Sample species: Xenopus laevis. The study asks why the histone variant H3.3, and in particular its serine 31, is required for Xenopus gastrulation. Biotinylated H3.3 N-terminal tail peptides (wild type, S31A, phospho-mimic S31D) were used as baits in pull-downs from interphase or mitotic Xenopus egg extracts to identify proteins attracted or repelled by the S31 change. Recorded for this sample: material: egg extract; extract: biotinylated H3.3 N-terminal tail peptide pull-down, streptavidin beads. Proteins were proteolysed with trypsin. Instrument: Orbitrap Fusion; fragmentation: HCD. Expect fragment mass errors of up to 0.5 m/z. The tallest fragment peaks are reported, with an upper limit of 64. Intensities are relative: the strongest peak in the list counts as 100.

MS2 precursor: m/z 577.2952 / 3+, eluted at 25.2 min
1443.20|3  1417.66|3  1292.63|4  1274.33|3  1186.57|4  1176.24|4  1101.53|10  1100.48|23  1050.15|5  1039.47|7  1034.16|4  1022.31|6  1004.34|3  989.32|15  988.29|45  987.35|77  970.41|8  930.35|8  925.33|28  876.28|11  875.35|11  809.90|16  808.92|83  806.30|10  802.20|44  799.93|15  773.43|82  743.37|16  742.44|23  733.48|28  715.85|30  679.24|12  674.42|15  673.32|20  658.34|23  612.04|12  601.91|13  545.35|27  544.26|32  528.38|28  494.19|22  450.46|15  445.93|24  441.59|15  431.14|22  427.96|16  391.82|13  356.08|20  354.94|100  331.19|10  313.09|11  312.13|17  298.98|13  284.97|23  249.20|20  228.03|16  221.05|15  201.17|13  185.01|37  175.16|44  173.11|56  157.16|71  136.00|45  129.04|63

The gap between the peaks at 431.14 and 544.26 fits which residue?
Delta = 113.12; match: leucine or isoleucine (L/I) (residue mass 113.08).

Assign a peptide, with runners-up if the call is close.
1) LADDNTIGKEEIQQR (99%)

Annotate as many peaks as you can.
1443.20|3 [?]  1417.66|3 [?]  1292.63|4 [?]  1274.33|3 [?]  1186.57|4 [b11+]  1176.24|4 [?]  1101.53|10 [y9+ 13C]  1100.48|23 [y9+]  1050.15|5 [?]  1039.47|7 [b10-H2O+]  1034.16|4 [?]  1022.31|6 [?]  1004.34|3 [?]  989.32|15 [?]  988.29|45 [y8+ 13C]  987.35|77 [y8+]  970.41|8 [y8-NH3+]  930.35|8 [y7+]  925.33|28 [?]  876.28|11 [?]  875.35|11 [?]  809.90|16 [?]  808.92|83 [y14++]  806.30|10 [?]  802.20|44 [y6+]  799.93|15 [y14-H2O++]  773.43|82 [y13++]  743.37|16 [?]  742.44|23 [?]  733.48|28 [?]  715.85|30 [y12++]  679.24|12 [?]  674.42|15 [?]  673.32|20 [y5+]  658.34|23 [y11++]  612.04|12 [?]  601.91|13 [?]  545.35|27 [?]  544.26|32 [y4+]  528.38|28 [?]  494.19|22 [y8++]  450.46|15 [?]  445.93|24 [?]  441.59|15 [?]  431.14|22 [y3+]  427.96|16 [?]  391.82|13 [b8-H2O++]  356.08|20 [?]  354.94|100 [?]  331.19|10 [?]  313.09|11 [?]  312.13|17 [?]  298.98|13 [?]  284.97|23 [y2-H2O+]  249.20|20 [?]  228.03|16 [?]  221.05|15 [?]  201.17|13 [?]  185.01|37 [b2+]  175.16|44 [y1+]  173.11|56 [?]  157.16|71 [a2+]  136.00|45 [?]  129.04|63 [?]

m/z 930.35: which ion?
That peak, m/z 930.35, is y7+: the last 7 residues (KEEIQQR), charge 1+.

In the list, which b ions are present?
b2 and b11.

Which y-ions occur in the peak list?
y1, y3, y4, y5, y6, y7, y8, y9, y11, y12, y13 and y14.

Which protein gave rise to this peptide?
Spectrin alpha chain, non-erythrocytic 1 isoform X5 (sptan1.L, A0A8J1LHS5), residues 1834 to 1848.